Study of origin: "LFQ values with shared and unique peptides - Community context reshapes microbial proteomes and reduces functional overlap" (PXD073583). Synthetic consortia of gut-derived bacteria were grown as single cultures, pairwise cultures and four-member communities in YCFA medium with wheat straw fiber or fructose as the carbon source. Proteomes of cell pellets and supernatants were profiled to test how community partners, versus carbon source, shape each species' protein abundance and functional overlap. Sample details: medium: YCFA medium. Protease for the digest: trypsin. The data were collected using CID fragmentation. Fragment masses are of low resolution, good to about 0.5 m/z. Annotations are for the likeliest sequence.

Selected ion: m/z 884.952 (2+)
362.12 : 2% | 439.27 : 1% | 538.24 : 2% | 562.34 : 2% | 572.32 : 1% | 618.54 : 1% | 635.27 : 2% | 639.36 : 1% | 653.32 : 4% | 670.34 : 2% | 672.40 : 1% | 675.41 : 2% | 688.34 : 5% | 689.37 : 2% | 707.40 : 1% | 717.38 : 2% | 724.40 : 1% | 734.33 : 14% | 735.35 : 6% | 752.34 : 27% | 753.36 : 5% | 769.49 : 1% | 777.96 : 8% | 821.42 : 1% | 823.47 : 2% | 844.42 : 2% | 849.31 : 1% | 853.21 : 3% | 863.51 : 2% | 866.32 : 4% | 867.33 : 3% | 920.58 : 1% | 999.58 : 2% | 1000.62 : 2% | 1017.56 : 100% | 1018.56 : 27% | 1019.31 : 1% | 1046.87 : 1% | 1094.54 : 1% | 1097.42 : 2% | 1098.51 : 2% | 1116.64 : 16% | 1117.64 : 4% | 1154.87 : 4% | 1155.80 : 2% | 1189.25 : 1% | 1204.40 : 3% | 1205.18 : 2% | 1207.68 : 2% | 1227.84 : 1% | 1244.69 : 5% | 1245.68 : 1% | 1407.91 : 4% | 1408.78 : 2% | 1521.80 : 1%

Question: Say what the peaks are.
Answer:
562.34 y5
675.41 y6 +L
863.51 y8 +GM
1017.56 y10 +PG
1116.64 y11 +V
1244.69 y12 +Q
1407.91 y13 +Y
777.96 y14²⁺ +M(+15.99)
653.32 b5
752.34 b6 +V
1094.54 b10
1521.80 b14
635.27 b5-H2O
734.33 b6-H2O
753.36 b6+i
1018.56 y10+i
1117.64 y11+i
1245.68 y12+i

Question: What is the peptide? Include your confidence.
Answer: TLM(+15.99)YQVPGGMLSNLTK
Assignment confidence: very strong, 99%

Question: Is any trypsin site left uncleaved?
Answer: No.

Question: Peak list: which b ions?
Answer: b5, b6, b10 and b14.

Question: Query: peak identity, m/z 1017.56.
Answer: For m/z 1017.56, the assignment is y10: the last 10 residues (PGGMLSNLTK), charge 1+.

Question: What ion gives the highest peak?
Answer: At m/z 1017.56 the ion is y10, which denotes the last 10 residues (PGGMLSNLTK), charge 1+.